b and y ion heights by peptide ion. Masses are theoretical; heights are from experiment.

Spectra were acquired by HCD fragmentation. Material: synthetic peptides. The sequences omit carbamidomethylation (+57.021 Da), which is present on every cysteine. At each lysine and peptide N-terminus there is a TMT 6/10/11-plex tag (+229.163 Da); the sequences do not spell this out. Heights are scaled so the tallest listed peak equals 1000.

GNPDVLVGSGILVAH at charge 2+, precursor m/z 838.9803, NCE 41
156.077 = 1000 y1
227.114 = 410 y2
287.192 = 70 b1
326.182 = 70 y3
401.235 = 290 b2
439.266 = 30 y4
498.287 = 40 b3
613.314 = 860 b4
712.383 = 810 b5
825.467 = 700 b6
924.535 = 220 b7
981.557 = 80 b8
1068.589 = 70 b9
1125.610 = 250 b10
1238.694 = 70 b11
1351.778 = 20 b12

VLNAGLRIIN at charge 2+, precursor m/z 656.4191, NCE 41
133.061 = 100 y1
246.145 = 70 y2
314.711 = 10 y5++
329.239 = 590 b1
343.221 = 10 y6++
442.323 = 260 b2
477.308 = 1000 b7++
515.330 = 30 y4
533.850 = 190 b8++
556.366 = 470 b3
590.392 = 160 b9++
627.403 = 280 b4
628.414 = 70 y5
684.424 = 880 b5
685.436 = 230 y6
756.473 = 130 y7
797.508 = 320 b6
870.516 = 160 y8
953.609 = 10 b7
983.600 = 310 y9
1066.693 = 90 b8

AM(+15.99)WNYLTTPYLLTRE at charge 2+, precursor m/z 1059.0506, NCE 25
301.207 = 588 b1
304.162 = 118 y2
405.209 = 294 y3
448.243 = 529 b2
518.293 = 294 y4
631.377 = 235 y5
634.322 = 412 b3
748.365 = 353 b4
891.493 = 1000 y7
911.428 = 412 b5
985.524 = 882 b14++
992.541 = 471 y8
1024.512 = 647 b6
1093.589 = 588 y9
1125.560 = 294 b7
1206.673 = 353 y10
1226.608 = 529 b8
1369.736 = 118 y11
1599.808 = 59 b11

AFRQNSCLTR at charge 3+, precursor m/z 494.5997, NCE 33
175.119 = 1000 y1
275.144 = 40 y4++
276.167 = 260 y2
301.207 = 150 b1
302.692 = 400 b3++
366.721 = 70 b4++
389.251 = 310 y3
423.743 = 120 b5++
448.276 = 230 b2
467.259 = 120 b6++
547.274 = 830 b7++
549.281 = 310 y4
591.296 = 180 y9++
603.816 = 620 b8++
636.313 = 320 y5
654.340 = 850 b9++
750.356 = 200 y6
878.415 = 170 y7

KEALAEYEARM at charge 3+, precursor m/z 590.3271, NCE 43
150.058 = 90 y1
294.218 = 160 b1++
306.159 = 80 y2
358.739 = 1000 b2++
377.197 = 620 y3
394.258 = 660 b3++
450.800 = 570 b4++
486.318 = 580 b5++
506.239 = 60 y4
550.839 = 910 b6++
587.428 = 60 b1
632.371 = 210 b7++
669.302 = 160 y5
696.892 = 150 b8++
716.471 = 100 b2
732.411 = 90 b9++
787.508 = 70 b3
798.345 = 40 y6
869.382 = 110 y7
900.592 = 40 b4
971.629 = 50 b5
982.466 = 40 y8
1053.503 = 100 y9
1100.672 = 50 b6
1182.546 = 50 y10

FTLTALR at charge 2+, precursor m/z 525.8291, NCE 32
175.119 = 1000 y1
288.203 = 100 y2
377.239 = 130 b1
460.288 = 70 y4
478.286 = 140 b2
573.372 = 70 y5
591.370 = 160 b3
674.420 = 370 y6
692.418 = 360 b4
763.455 = 850 b5
876.539 = 410 b6

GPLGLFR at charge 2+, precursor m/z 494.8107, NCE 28
175.119 = 1000 y1
287.192 = 240 b1
322.187 = 50 y2
351.719 = 10 y6++
384.244 = 10 b2
435.271 = 10 y3
492.293 = 30 y4
497.328 = 90 b3
554.350 = 260 b4
667.434 = 540 b5
702.430 = 110 y6
814.502 = 330 b6

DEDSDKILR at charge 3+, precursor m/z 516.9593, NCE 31
175.119 = 500 y1
379.776 = 625 y4++
480.806 = 1000 y6++
574.795 = 375 b6++
589.267 = 625 b3
602.840 = 125 y8++
631.337 = 500 b7++
687.879 = 625 b8++
791.326 = 375 b5

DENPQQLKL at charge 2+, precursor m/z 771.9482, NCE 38
345.197 = 640 b1
474.240 = 600 b2
478.311 = 30 y6++
489.360 = 540 y2
588.283 = 1000 b3
602.444 = 350 y3
685.335 = 130 b4
706.401 = 550 b8++
730.502 = 270 y4
813.394 = 260 b5
858.561 = 80 y5
941.453 = 430 b6
955.614 = 710 y6
1054.537 = 270 b7
1069.657 = 220 y7
1198.699 = 130 y8

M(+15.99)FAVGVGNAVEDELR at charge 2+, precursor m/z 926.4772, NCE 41
175.119 = 900 y1
288.203 = 860 y2
377.206 = 220 b1
417.246 = 1000 y3
524.274 = 110 b2
595.311 = 130 b3
661.315 = 80 y5
694.380 = 80 b4
751.401 = 130 b5
760.384 = 70 y6
831.421 = 120 y7
850.469 = 30 b6
907.491 = 30 b7
945.464 = 70 y8
1002.485 = 210 y9
1021.534 = 20 b8
1092.571 = 20 b9
1101.553 = 80 y10
1158.575 = 380 y11
1257.643 = 170 y12
1328.680 = 190 y13
1475.749 = 160 y14

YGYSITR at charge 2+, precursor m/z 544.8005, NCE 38
175.119 = 1000 y1
276.167 = 90 y2
389.251 = 30 y3
393.234 = 140 b1
450.255 = 110 b2
476.283 = 40 y4
613.318 = 170 b3
639.346 = 20 y5
696.367 = 150 y6
700.350 = 420 b4
813.434 = 140 b5
914.482 = 90 b6

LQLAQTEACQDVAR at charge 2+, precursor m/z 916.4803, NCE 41
175.119 = 690 y1
246.156 = 150 y2
343.254 = 770 b1
345.224 = 810 y3
460.251 = 90 y4
471.313 = 1000 b2
584.397 = 440 b3
588.310 = 70 y5
655.434 = 360 b4
748.341 = 60 y6
783.493 = 230 b5
819.378 = 230 y7
884.540 = 90 b6
948.420 = 60 y8
1013.583 = 110 b7
1049.468 = 90 y9
1084.620 = 60 b8
1177.527 = 50 y10
1244.651 = 10 b9
1248.564 = 120 y11
1361.648 = 70 y12
1487.736 = 20 b11
1489.706 = 40 y13
1657.842 = 20 b13

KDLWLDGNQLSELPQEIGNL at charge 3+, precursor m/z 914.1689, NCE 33
246.145 = 50 y2
303.166 = 50 y3
351.731 = 30 b2++
408.273 = 20 b3++
416.250 = 40 y4
501.313 = 40 b4++
545.293 = 20 y5
557.855 = 70 b5++
587.428 = 20 b1
615.368 = 340 b6++
643.879 = 40 b7++
700.901 = 120 b8++
702.455 = 80 b2
764.930 = 520 b9++
770.404 = 190 y7
815.539 = 30 b3
821.472 = 420 b10++
864.988 = 230 b11++
883.488 = 20 y8
929.509 = 1000 b12++
986.051 = 600 b13++
1001.618 = 50 b4
1034.578 = 20 b14++
1098.607 = 20 b15++
1114.703 = 40 b5
1163.128 = 50 b16++
1229.729 = 80 b6
1400.794 = 20 b8